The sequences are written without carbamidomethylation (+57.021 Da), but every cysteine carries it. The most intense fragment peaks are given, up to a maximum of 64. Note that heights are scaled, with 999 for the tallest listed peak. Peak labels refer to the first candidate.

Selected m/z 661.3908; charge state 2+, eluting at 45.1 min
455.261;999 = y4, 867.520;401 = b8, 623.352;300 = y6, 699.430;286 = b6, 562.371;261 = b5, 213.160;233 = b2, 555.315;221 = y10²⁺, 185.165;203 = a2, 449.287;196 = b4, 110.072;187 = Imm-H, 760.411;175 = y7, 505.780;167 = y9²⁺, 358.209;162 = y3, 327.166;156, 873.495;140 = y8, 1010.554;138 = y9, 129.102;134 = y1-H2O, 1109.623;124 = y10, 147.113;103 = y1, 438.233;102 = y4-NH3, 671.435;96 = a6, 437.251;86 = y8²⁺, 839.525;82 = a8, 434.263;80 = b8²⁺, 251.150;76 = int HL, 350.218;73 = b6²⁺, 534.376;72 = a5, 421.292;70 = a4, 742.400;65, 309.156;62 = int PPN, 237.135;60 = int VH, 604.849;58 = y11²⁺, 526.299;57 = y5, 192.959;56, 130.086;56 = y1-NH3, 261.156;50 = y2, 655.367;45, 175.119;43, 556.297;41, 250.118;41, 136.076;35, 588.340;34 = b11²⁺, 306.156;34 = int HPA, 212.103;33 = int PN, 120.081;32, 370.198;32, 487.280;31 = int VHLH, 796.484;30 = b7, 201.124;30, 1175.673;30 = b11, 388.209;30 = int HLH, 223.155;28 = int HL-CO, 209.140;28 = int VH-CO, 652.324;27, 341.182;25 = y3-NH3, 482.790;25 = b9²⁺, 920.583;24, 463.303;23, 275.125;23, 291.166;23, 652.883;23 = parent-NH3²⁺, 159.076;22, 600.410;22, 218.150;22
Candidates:
1. IVVHLHPAPPNK	0.99
Modified residues: none
Elemental formula: C62H100N18O14
From protein: Vacuolar protein-sorting-associated protein 36 (VPS36, Q86VN1)
Protein positions: 82-93
Organism: Homo sapiens
Measured neutral mass: 1320.767 Da
Stretches of unproven order: none

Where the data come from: Sample species: Homo sapiens. The sample: material: saliva; clinical group: healthy; fraction: 2. Enzyme used for proteolysis: trypsin. Fragmentation was done with HCD.